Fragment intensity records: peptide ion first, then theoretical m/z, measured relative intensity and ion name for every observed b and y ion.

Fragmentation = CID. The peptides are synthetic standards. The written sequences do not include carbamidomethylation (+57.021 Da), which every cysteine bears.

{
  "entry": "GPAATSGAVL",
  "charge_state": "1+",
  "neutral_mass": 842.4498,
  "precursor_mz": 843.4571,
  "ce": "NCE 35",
  "peakList": {"786.436": [2, "y9"], "712.362": [999, "b9"], "689.383": [4, "y8"], "618.346": [40, "y7"], "613.294": [222, "b8"], "547.309": [41, "y6"], "542.257": [38, "b7"], "485.235": [30, "b6"], "446.261": [11, "y5"], "398.203": [68, "b5"], "359.229": [2, "y4"], "302.207": [1, "y3"], "297.156": [14, "b4"]}
}

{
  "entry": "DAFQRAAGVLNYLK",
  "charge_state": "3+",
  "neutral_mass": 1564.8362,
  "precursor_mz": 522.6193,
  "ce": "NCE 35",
  "peakList": {"1306.654": [1, "b12"], "1143.591": [1, "b11"], "1029.548": [3, "b10"], "948.551": [10, "y9"], "916.464": [57, "b9"], "877.514": [47, "y8"], "817.395": [98, "b8"], "806.477": [386, "y7"], "760.374": [68, "b7"], "749.456": [63, "y6"], "725.912": [5, "y13++"], "710.373": [168, "b13++"], "690.393": [999, "y12++"], "689.337": [55, "b6"], "653.831": [79, "b12++"], "650.387": [582, "y5"], "618.299": [70, "b5"], "616.859": [226, "y11++"], "572.299": [22, "b11++"], "552.830": [113, "y10++"], "537.303": [196, "y4"], "515.277": [46, "b10++"], "474.779": [13, "y9++"], "462.198": [24, "b4"], "458.735": [378, "b9++"], "439.261": [51, "y8++"], "423.260": [45, "y3"], "409.201": [116, "b8++"], "403.742": [79, "y7++"], "380.690": [248, "b7++"], "375.231": [71, "y6++"], "345.172": [93, "b6++"], "334.140": [41, "b3"], "325.697": [71, "y5++"], "309.653": [24, "b5++"], "269.155": [1, "y4++"], "260.197": [15, "y2"], "187.071": [52, "b2"], "147.113": [1, "y1"]}
}

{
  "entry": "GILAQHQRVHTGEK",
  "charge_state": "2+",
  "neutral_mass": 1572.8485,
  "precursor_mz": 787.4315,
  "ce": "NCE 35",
  "peakList": {"1427.750": [65, "b13"], "1298.708": [454, "b12"], "1290.666": [245, "y11"], "1241.686": [35, "b11"], "1219.629": [121, "y10"], "1140.638": [999, "b10"], "1091.570": [350, "y9"], "1003.580": [711, "b9"], "954.512": [426, "y8"], "904.511": [535, "b8"], "826.453": [569, "y7"], "758.921": [228, "y13++"], "748.410": [328, "b7"], "702.379": [166, "y12++"], "670.352": [340, "y6"], "649.857": [359, "b12++"], "645.837": [234, "y11++"], "621.347": [229, "b11++"], "620.352": [321, "b6"], "571.283": [530, "y5"], "502.293": [68, "b9++"], "434.225": [695, "y4"], "355.234": [72, "b4"], "333.177": [85, "y3"], "284.197": [72, "b3"], "276.155": [49, "y2"]}
}

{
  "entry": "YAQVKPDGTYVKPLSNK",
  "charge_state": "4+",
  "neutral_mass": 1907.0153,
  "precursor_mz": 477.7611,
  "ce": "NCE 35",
  "peakList": {"1318.700": [1, "y12"], "1222.610": [24, "b11"], "1123.542": [38, "b10"], "1106.620": [6, "y10"], "960.479": [28, "b9"], "948.551": [5, "y8"], "881.462": [2, "b16++"], "859.431": [5, "b8"], "837.465": [1, "y15++"], "824.441": [6, "b15++"], "802.409": [6, "b7"], "785.488": [23, "y7"], "773.435": [24, "y14++"], "724.383": [102, "b13++"], "723.901": [102, "y13++"], "687.382": [21, "b6"], "686.420": [48, "y6"], "675.856": [10, "b12++"], "659.854": [999, "y12++"], "611.809": [74, "b11++"], "611.327": [74, "y11++"], "590.330": [33, "b5"], "587.977": [15, "b16+++"], "562.275": [53, "b10++"], "549.963": [20, "b15+++"], "525.303": [22, "y9++"], "483.258": [122, "b13+++"], "482.937": [122, "y13+++"], "480.743": [10, "b9++"], "462.235": [97, "b4"], "461.272": [55, "y4"], "430.219": [21, "b8++"], "401.708": [20, "b7++"], "393.248": [34, "y7++"], "369.545": [7, "y10+++"], "363.166": [166, "b3"], "350.538": [11, "y9+++"], "348.188": [28, "y3"], "344.195": [34, "b6++"], "343.713": [34, "y6++"], "316.855": [11, "y8+++"], "295.668": [30, "b5++"], "279.666": [218, "y5++"], "262.501": [9, "y7+++"], "261.156": [8, "y2"], "235.108": [598, "b2"], "231.140": [1, "y4++"], "229.478": [12, "y6+++"], "174.598": [1, "y3++"], "147.113": [39, "y1"]}
}

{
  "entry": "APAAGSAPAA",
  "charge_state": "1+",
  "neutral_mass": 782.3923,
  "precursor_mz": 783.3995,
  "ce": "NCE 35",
  "peakList": {"712.362": [33, "y9"], "694.352": [182, "b9"], "623.315": [40, "b8"], "615.310": [40, "y8"], "544.273": [128, "y7"], "526.262": [999, "b7"], "473.235": [28, "y6"], "455.225": [133, "b6"], "416.214": [4, "y5"], "368.193": [47, "b5"], "329.182": [25, "y4"], "311.171": [39, "b4"], "258.145": [96, "y3"], "240.134": [22, "b3"]}
}

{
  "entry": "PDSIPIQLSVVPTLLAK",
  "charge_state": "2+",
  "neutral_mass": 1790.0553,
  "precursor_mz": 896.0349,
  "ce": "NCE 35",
  "peakList": {"1694.010": [5, "y16"], "1644.957": [24, "b16"], "1578.983": [5, "y15"], "1573.920": [13, "b15"], "1491.951": [10, "y14"], "1460.836": [30, "b14"], "1378.867": [999, "y13"], "1347.752": [17, "b13"], "1281.814": [45, "y12"], "1246.704": [6, "b12"], "1168.730": [121, "y11"], "1149.651": [120, "b11"], "1050.583": [52, "b10"], "1040.671": [181, "y10"], "951.515": [28, "b9"], "927.587": [302, "y9"], "864.483": [206, "b8"], "847.509": [62, "y16++"], "840.555": [139, "y8"], "751.398": [79, "b7"], "746.479": [55, "y14++"], "741.487": [214, "y7"], "689.937": [266, "y13++"], "642.419": [294, "y6"], "641.411": [8, "y12++"], "623.340": [51, "b6"], "584.869": [18, "y11++"], "545.366": [13, "y5"], "510.256": [27, "b5"], "464.297": [11, "y9++"], "444.318": [15, "y4"], "413.203": [144, "b4"], "331.234": [12, "y3"], "300.119": [52, "b3"]}
}

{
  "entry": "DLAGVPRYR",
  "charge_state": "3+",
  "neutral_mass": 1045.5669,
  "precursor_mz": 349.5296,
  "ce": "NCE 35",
  "peakList": {"553.298": [1, "b6"], "494.283": [1, "y3"], "466.277": [4, "y8++"], "456.245": [2, "b5"], "436.735": [3, "b8++"], "409.735": [999, "y7++"], "374.217": [190, "y6++"], "357.177": [2, "b4"], "355.203": [1, "b7++"], "345.706": [1, "y5++"], "338.182": [26, "y2"], "300.155": [30, "b3"], "296.172": [13, "y4++"], "247.645": [1, "y3++"], "229.118": [148, "b2"], "175.119": [7, "y1"]}
}

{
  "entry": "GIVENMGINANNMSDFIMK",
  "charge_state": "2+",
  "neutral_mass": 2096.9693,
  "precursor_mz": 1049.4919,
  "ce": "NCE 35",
  "peakList": {"1951.871": [54, "b18"], "1828.803": [18, "y16"], "1820.831": [62, "b17"], "1707.746": [39, "b16"], "1699.760": [49, "y15"], "1585.717": [109, "y14"], "1560.678": [52, "b15"], "1454.677": [532, "y13"], "1445.651": [33, "b14"], "1397.655": [153, "y12"], "1358.619": [67, "b13"], "1284.571": [999, "y11"], "1227.579": [40, "b12"], "1170.528": [296, "y10"], "1113.536": [40, "b11"], "1099.491": [401, "y9"], "1020.981": [74, "y18++"], "999.493": [122, "b10"], "985.448": [325, "y8"], "964.439": [128, "y17++"], "928.456": [56, "b9"], "914.905": [108, "y16++"], "871.405": [134, "y7"], "850.384": [76, "y15++"], "814.413": [118, "b8"], "793.362": [22, "y14++"], "740.365": [226, "y6"], "701.329": [32, "b7"], "699.331": [21, "y12++"], "653.333": [88, "y5"], "644.307": [106, "b6"], "550.249": [3, "y9++"], "538.306": [103, "y4"], "513.267": [25, "b5"], "399.224": [17, "b4"], "391.237": [55, "y3"]}
}

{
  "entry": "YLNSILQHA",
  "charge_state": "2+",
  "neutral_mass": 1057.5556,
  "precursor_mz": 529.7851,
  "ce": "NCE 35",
  "peakList": {"969.515": [4, "b8"], "895.500": [34, "y8"], "832.456": [73, "b7"], "782.416": [999, "y7"], "704.398": [51, "b6"], "668.373": [283, "y6"], "591.314": [187, "b5"], "581.341": [174, "y5"], "485.261": [325, "b8++"], "478.230": [109, "b4"], "468.257": [773, "y4"], "448.253": [32, "y8++"], "391.198": [226, "b3"], "355.172": [73, "y3"], "334.690": [3, "y6++"], "291.174": [3, "y5++"], "277.155": [321, "b2"], "227.114": [89, "y2"]}
}